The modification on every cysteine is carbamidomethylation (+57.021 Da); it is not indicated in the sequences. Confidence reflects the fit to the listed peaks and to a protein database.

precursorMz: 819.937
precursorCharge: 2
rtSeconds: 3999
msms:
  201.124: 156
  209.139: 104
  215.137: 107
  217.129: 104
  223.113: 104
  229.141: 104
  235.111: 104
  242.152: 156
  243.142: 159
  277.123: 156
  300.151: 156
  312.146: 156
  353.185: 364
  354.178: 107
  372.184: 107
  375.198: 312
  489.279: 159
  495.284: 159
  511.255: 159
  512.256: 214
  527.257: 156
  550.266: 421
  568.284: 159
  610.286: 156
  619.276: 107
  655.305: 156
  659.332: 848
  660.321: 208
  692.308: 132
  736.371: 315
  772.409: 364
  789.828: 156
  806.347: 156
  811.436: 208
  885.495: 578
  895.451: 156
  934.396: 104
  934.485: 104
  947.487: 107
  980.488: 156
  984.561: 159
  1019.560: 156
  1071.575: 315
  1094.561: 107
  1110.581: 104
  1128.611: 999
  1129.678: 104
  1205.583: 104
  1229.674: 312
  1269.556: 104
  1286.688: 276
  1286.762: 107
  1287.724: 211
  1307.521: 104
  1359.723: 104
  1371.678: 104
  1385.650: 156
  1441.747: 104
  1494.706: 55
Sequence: (pyro)-QLQGTGSVLLFHAER
Posterior probability: 99%
Mods: cyclisation to pyroglutamate on the N-terminus
Backbone bonds with an ion: 9 of 14
Protein: allantoinase (zgc:103559, A0A8C7NXP4)
Position in protein: 181-195
Observed mass: 1637.859 Da
Residues whose order the peaks leave open: Q1-Q3, G6-S7, A13-R15
Peak labels:
242.152: internal LQ
353.185: b3
375.198: y3
511.255: b5
512.256: y4
550.266: b6-H2O
655.305: b7
659.332: y5
736.371: b8-H2O
772.409: y6
885.495: y7
984.561: y8
1110.581: b11-NH3
1128.611: y10
1229.674: y11
1286.688: y12

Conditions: Sampled organism(s): Oncorhynchus mykiss. Experimental condition: material: posterior intestinal mucosa; treatment: Yersinia ruckeri biotype 2 (A7959-11) bath exposure; time: 3 days post exposure; extract: FASP tryptic digest. Proteolysis: trypsin. The spectra were recorded on TripleTOF 5600.